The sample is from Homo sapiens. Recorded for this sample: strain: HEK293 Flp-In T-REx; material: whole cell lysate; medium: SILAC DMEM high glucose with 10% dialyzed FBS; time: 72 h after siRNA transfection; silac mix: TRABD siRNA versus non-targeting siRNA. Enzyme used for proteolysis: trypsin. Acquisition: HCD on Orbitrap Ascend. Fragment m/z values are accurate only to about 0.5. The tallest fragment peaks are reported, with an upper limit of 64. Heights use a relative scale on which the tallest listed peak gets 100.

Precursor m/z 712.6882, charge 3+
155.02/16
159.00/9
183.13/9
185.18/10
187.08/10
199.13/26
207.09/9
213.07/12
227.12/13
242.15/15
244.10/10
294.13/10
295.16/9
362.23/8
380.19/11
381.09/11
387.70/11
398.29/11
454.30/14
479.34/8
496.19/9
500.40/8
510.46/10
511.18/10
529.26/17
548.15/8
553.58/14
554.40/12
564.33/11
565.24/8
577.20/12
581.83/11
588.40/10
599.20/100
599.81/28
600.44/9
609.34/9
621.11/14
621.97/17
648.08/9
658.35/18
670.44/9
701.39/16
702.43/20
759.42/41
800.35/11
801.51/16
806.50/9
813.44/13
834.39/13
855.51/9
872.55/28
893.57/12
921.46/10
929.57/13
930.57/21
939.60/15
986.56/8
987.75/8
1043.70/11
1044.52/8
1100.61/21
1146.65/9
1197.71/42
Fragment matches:
159.00  immonium W
185.18  y1
227.12  b2-H2O
380.19  y6 2+ or y3-H2O
398.29  y3
529.26  y4
599.81  y10 2+
658.35  y5
759.42  y6
855.51  y7-NH3
872.55  y7
921.46  b7-H2O
939.60  b7
1100.61  y9
1197.71  y10
Top hit: EDFPQK(+8)WPDLLTEMVNR(+10)
Certainty: very high, 99%
Could also be: none
Molecular formula: C83[13C]12H144N18[15N]6O29S
Calculated monoisotopic mass: 2135.0476 Da
Precursor error: -2.3 ppm
Explained intensity: 30%
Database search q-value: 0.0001
Source protein: Exportin-2 (CSE1L, P55060)
Residues whose order the peaks leave open: E1-W7, D9-L10, V15-N16